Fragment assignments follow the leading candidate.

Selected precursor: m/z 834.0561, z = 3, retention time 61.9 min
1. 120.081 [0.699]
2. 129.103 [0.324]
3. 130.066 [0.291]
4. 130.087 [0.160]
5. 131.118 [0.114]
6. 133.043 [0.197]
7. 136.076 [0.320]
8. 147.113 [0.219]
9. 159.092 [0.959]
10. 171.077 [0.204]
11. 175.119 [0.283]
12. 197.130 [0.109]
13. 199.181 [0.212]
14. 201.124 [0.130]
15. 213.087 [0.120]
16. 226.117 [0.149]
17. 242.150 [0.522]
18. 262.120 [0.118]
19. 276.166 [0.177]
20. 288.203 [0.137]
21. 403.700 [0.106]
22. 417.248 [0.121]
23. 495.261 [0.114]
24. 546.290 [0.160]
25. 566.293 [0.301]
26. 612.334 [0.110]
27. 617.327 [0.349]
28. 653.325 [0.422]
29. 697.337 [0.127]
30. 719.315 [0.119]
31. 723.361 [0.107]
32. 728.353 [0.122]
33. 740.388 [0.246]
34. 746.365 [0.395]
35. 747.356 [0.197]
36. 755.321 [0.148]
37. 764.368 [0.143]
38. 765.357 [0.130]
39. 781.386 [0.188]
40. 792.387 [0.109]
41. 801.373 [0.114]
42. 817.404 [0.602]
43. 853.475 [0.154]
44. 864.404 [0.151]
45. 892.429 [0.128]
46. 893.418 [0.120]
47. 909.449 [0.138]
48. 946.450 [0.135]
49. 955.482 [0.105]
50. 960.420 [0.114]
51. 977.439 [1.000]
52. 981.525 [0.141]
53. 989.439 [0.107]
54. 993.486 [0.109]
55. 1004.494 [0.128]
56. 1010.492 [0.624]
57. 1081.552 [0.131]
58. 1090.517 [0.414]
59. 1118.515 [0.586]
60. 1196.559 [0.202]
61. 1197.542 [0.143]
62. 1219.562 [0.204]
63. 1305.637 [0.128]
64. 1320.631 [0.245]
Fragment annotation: y1 147.113, y4 495.261, y5 566.293, y6 653.325, y7 781.386, y8 909.449, y9 1010.492, y10 1196.559, b2 262.120, b10 1118.515, y1-H2O 129.103, y1-NH3 130.087, y7-NH3 764.368, y8-NH3 892.429, a10 1090.517, imm F 120.081, imm W 159.092
First choice: NFNKDGDLVDWWTQQSASNFK, very high
Mods: none | Formula: C112H158N30O36 | Monoisotopic mass: 2499.1455 Da | Mass error: +0.4 ppm | Intensity explained: 38% | Bonds covered: 10 of 20 | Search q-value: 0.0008 | Protein: Neprilysin (MME, P08473) | Species: Homo sapiens | Residues whose order the peaks leave open: N1-F2, N3-D10, S18-F20

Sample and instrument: Material from Homo sapiens was analysed. Experimental condition: material: laser-microdissected glomeruli (FFPE kidney biopsy). Digestion protease: trypsin.